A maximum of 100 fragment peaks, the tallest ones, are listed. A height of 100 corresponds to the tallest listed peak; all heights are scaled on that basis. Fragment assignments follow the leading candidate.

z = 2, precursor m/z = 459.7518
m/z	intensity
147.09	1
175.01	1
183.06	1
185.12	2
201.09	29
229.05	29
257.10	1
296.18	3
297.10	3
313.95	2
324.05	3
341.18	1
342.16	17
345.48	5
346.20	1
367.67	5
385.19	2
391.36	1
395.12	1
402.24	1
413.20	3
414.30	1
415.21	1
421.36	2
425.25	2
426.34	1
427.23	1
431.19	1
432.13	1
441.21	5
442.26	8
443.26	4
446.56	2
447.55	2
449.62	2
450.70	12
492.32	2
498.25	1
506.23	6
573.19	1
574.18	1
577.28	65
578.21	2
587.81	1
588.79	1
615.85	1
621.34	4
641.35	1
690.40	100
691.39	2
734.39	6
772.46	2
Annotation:
201.09 → a2
229.05 → b2
324.05 → b3-H2O
342.16 → b3
413.20 → b4
414.30 → b4 13C
450.70 → precursor-H2O^2+
506.23 → y4
577.28 → y5
578.21 → y5 13C
690.40 → y6
691.39 → y6 13C
What it could be:
* DLIADIMK [secure, 99%]
Mods: none; Monoisotopic mass: 917.4892 Da; Cleavages seen: 3 of 7; From protein: UDP-N-acetylmuramoyl-L-alanyl-D-glutamate--2,6-diaminopimelate ligase (murE, A0A1M6EX49); Position in protein: 485-492; Taxon: Butyrivibrio fibrisolvens; Neutral mass: 917.489 Da; Residues whose order the peaks leave open: D1-L2, D5-K8

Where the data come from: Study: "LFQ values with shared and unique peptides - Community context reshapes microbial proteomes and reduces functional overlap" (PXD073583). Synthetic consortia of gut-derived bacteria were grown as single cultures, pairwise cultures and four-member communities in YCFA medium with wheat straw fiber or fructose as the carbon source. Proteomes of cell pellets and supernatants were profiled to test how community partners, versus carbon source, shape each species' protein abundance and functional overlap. Sample conditions: medium: YCFA medium. Proteins were proteolysed with trypsin. Fragmentation technique: CID. Fragments were measured at unit resolution, so match them within 0.5 m/z.